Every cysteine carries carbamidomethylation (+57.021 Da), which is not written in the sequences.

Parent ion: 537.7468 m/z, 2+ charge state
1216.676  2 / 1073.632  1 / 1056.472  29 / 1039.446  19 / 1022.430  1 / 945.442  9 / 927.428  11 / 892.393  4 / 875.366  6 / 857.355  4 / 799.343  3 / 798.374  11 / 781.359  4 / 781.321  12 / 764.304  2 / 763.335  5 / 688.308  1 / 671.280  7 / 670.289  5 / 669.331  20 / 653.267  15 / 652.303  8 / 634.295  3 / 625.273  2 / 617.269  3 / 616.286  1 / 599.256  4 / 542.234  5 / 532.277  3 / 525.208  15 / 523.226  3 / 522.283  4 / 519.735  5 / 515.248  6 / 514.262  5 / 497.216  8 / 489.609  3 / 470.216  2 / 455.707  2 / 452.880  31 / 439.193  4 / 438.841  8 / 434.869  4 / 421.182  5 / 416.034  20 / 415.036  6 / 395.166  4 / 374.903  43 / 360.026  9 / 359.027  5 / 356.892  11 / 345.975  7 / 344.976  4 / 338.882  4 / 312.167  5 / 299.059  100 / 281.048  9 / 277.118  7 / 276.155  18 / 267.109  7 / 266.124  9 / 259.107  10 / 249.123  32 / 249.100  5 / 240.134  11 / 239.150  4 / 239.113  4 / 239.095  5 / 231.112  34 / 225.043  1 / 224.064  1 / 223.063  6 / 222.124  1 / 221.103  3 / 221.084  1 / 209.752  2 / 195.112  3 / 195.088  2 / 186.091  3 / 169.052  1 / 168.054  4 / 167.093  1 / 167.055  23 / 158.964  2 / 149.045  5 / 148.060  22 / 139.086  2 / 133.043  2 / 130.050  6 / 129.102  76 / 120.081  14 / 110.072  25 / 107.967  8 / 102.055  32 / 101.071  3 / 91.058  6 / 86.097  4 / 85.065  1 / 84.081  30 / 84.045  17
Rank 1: EFEHQQKE - confident
PTMs: none
Calculated monoisotopic mass: 1073.4778 Da
Explained intensity: 36%
Cleavages seen: 7 of 7
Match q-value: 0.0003
Source protein: Heat shock cognate 71 kDa protein (HSPA8, P11142)
Protein positions: 591-598
Precursor neutral mass: 1073.479 Da
Identified fragments: 84.045 is imm. E-H2O | 84.081 is imm. K-NH3 | 101.071 is imm. Q | 102.055 is a1 | 110.072 is imm. H | 120.081 is imm. F | 130.050 is y1-H2O | 148.060 is y1 | 249.123 is a2 | 259.107 is b2-H2O | 276.155 is y2 | 277.118 is b2 | 395.166 is int(EHQ) | 455.707 is b7-NH3++ | 514.262 is y4-H2O | 515.248 is y4-NH3 | 523.226 is int(EHQQ) | 525.208 is b4-H2O | 532.277 is y4 | 542.234 is int(FEHQ) | 652.303 is y5-NH3 | 653.267 is b5-H2O | 669.331 is y5 | 671.280 is b5 | 781.321 is b6-H2O | 798.374 is y6 | 799.343 is b6 | 927.428 is b7 | 945.442 is y7

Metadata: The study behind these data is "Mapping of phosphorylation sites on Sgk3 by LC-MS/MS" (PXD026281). Derived from Homo sapiens. Sample conditions: strain: HEK 293T cells (expression host); material: purified recombinant Sgk3 protein; extract: GluC digest. Proteolytic enzyme: Glu-C. The spectra were recorded on Q Exactive. These are deconvoluted peaks, so an ion of higher charge, the precursor included, can appear at its 1+ m/z.